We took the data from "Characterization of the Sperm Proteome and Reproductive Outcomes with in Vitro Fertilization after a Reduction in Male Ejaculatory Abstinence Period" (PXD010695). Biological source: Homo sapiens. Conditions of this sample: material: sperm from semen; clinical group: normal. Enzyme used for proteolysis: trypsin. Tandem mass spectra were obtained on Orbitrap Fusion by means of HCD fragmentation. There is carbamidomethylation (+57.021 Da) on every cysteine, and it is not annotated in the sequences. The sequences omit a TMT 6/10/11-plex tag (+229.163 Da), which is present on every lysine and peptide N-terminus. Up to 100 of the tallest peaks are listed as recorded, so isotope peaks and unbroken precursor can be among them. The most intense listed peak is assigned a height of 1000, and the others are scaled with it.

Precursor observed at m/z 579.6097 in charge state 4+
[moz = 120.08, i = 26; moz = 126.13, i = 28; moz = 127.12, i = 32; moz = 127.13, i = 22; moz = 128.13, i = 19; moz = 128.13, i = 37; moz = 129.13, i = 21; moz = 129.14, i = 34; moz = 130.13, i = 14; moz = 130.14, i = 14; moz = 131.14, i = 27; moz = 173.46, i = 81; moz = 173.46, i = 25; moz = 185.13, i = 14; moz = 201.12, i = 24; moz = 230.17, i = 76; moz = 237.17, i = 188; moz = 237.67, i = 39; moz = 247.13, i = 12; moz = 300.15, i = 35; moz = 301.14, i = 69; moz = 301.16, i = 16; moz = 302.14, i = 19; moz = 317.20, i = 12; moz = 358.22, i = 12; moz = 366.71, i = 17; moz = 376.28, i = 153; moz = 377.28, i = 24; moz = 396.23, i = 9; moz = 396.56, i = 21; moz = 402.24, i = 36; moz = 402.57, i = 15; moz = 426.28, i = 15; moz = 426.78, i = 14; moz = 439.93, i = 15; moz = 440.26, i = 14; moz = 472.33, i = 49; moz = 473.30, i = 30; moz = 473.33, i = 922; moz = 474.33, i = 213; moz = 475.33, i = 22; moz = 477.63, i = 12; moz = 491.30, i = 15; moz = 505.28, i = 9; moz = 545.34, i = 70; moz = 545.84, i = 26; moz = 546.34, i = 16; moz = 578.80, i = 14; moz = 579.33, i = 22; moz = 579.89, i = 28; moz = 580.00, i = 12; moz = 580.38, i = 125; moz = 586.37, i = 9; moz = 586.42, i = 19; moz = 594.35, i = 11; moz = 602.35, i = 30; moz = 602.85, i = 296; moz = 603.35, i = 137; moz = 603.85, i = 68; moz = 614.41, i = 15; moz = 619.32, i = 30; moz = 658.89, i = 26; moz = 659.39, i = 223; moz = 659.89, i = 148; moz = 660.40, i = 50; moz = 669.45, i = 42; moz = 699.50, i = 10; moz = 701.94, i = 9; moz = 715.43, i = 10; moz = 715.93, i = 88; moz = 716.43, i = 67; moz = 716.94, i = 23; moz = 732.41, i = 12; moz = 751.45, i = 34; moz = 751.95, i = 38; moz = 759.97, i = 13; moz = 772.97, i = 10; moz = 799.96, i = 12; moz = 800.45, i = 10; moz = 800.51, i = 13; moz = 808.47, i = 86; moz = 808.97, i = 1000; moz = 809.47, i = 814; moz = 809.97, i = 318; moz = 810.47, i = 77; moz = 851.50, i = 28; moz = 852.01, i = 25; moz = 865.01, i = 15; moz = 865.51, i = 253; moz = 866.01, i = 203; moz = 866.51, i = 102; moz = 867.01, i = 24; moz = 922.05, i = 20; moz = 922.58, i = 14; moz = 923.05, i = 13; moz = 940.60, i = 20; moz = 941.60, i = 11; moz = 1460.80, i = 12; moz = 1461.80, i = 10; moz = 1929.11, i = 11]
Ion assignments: 808.97 [b11++]; 473.33 [y2]; 809.47 [b11++ isotope]; 809.97 [b11++ 2nd isotope]; 602.85 [b7++]; 865.51 [b12++]; 659.39 [b8++]; 474.33 [y2 isotope]; 866.01 [b12++ isotope]; 237.17 [y2++]; 376.28 [y1]; 659.89 [b8++ isotope]; 603.35 [b7++ isotope]; 866.51 [b12++ 2nd isotope]; 715.93 [b9++]; 810.47 [b11++ 3rd isotope]; 230.17 [whole tag]; 545.34 [b6++]; 603.85 [b7++ 2nd isotope]; 716.43 [b9++ isotope]; 660.40 [b8++ 2nd isotope]; 237.67 [y2++ isotope]; 751.95 [b10++ isotope]; 128.13 [reporter]; 300.15 [int. LAD]; 751.45 [b10++]; 129.14 [reporter]; 127.12 [reporter]; 619.32 [b4]; 473.30 [int. KD]; 126.13 [reporter]; 131.14 [reporter]; 545.84 [b6++ isotope]; 867.01 [b12++ 3rd isotope]; 377.28 [y1 isotope]; 716.94 [b9++ 2nd isotope]; 127.13 [reporter]; 475.33 [y2 2nd isotope]; 129.13 [reporter]; 922.05 [b13++]; 586.42 [y3]; 128.13 [reporter]; 301.16 [int. LAD isotope]; 546.34 [b6++ 2nd isotope]; 130.13 [reporter]; 185.13 [int. LA]; 130.14 [reporter]; 317.20 [b1]; 799.96 [b11-H2O++]; 732.41 [b5]; 699.50 [y4]; 800.45 [b11-NH3++]; 586.37 [int. LKD]; 505.28 [b3]
Leading candidate: SSTNLKDILADLIPK [confident]
Theoretical neutral mass: 2314.4080 Da; Explained intensity: 85%; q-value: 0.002; Taxon: Homo sapiens; Peptide ends: one end was not made by the enzyme; Order taken from the database: S2-T3